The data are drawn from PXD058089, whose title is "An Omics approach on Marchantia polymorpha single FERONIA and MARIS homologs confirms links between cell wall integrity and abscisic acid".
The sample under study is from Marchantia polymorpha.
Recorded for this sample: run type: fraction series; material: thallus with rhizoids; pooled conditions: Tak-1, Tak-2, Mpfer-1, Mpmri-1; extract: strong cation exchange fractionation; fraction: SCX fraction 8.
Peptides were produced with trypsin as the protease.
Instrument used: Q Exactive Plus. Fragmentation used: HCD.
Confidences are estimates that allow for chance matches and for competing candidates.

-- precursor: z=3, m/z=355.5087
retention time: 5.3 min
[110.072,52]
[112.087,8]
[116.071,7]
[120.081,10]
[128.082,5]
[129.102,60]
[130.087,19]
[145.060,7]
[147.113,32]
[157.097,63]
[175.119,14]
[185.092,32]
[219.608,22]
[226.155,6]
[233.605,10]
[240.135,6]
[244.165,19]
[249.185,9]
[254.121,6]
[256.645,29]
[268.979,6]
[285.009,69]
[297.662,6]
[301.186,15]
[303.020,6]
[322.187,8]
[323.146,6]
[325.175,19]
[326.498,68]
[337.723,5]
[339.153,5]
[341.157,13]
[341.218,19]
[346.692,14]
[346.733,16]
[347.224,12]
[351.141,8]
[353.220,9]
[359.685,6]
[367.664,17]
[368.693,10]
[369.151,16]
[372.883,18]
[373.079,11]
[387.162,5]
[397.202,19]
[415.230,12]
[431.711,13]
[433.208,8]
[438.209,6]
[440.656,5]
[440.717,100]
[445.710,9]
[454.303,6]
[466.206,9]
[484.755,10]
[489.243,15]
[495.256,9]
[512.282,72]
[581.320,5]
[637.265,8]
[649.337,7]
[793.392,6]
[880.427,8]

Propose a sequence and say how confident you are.
SPSGSHPNGPK (0.99)

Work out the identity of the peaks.
y9²⁺ = 440.717, y5 = 512.282, y10³⁺ = 326.498, a2 = 157.097, y1-H2O = 129.102, imm. H = 110.072, b2 = 185.092, y1 = 147.113, y5²⁺ = 256.645, y8²⁺ = 397.202, y6²⁺ = 325.175, y1-NH3 = 130.087, y2 = 244.165, internal SGSH = 369.151, y10²⁺ = 489.243, y3 = 301.186, y9-H2O²⁺ = 431.711, y4 = 415.230, y7²⁺ = 368.693, y5-NH3 = 495.256, internal PSGSH = 466.206, y9 = 880.427, internal SG = 145.060, y6 = 649.337, y7-H2O²⁺ = 359.685, y8 = 793.392, y2-H2O = 226.155